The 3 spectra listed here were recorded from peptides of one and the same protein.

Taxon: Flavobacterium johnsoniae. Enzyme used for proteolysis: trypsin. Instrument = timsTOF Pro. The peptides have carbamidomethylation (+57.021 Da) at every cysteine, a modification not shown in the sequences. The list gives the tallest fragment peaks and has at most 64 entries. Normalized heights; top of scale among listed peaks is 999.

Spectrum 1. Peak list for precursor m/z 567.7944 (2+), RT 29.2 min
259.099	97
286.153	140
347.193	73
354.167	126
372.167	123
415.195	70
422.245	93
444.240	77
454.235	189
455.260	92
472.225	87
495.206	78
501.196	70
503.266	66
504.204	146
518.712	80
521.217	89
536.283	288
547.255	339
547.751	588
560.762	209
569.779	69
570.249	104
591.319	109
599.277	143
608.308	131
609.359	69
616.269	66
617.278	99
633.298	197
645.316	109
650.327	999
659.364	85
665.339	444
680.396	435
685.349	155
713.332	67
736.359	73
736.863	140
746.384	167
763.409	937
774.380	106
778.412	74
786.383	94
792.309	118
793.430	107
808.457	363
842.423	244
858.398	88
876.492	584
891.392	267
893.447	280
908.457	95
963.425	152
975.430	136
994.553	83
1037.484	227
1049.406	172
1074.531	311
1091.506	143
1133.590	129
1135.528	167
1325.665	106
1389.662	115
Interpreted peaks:
ion	m/z
y3	422.245
y4	536.283
y5	650.327
y6	763.409
y7	876.492
y8²⁺	503.266
y5-NH3	633.298
y6-NH3	746.384
b3-H2O	354.167
internal-LLNN	455.260
Proposed peptide: EELLNNFQK
Estimated confidence: very high, 99%

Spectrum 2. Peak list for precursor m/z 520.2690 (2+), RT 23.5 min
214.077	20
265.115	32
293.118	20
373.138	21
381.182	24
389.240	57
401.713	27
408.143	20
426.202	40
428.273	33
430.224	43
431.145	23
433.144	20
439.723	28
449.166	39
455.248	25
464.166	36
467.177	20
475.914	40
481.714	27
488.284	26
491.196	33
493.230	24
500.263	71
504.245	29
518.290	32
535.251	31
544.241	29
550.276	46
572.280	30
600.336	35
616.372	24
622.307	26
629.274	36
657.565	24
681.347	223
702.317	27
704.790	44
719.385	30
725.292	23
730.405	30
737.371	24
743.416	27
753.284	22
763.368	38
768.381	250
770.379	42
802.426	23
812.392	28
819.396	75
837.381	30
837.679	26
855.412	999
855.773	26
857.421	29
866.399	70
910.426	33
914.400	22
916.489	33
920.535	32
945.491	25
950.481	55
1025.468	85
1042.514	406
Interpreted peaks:
ion	m/z
y3	389.240
y4	518.290
y5	681.347
y6	768.381
y7	855.412
y8-H2O	950.481
b5-H2O	504.245
internal-SSYE	467.177
internal-SYEL	493.230
Proposed peptide: ALSSYELEK
Estimated confidence: very high, 99%

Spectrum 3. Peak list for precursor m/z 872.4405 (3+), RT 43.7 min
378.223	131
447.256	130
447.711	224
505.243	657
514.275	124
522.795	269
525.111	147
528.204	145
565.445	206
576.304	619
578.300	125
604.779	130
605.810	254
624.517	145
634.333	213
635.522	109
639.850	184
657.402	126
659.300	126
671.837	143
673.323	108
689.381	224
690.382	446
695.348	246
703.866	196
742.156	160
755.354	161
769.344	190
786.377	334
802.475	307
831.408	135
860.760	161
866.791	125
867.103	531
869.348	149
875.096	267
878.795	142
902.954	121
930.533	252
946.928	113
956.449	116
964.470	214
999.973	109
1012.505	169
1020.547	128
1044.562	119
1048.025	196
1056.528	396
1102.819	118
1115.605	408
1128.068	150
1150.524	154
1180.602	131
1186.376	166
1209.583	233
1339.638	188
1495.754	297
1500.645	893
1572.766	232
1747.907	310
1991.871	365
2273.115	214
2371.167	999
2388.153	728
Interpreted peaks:
ion	m/z
y4	447.256
y5	576.304
y6	689.381
y7	802.475
y8	930.533
y9	1044.562
y9²⁺	522.795
y10	1115.605
y11²⁺	639.850
y12²⁺	703.866
y20	2388.153
b4	505.243
b10	1209.583
b13²⁺	786.377
y9-NH3²⁺	514.275
y12-NH3²⁺	695.348
y20-NH3	2371.167
Proposed peptide: NLNYYKNEGLQYANQIIETAQK
Estimated confidence: very high, 99%

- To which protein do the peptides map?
  Outer membrane protein TolC (SAMN05444388_104238, A0A1M5MND3).

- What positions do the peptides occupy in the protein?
  ALSSYELEK (127-135), EELLNNFQK (331-339), NLNYYKNEGLQYANQIIETAQK (343-364).

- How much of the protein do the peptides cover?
  They cover 40 of 412 residues (10%).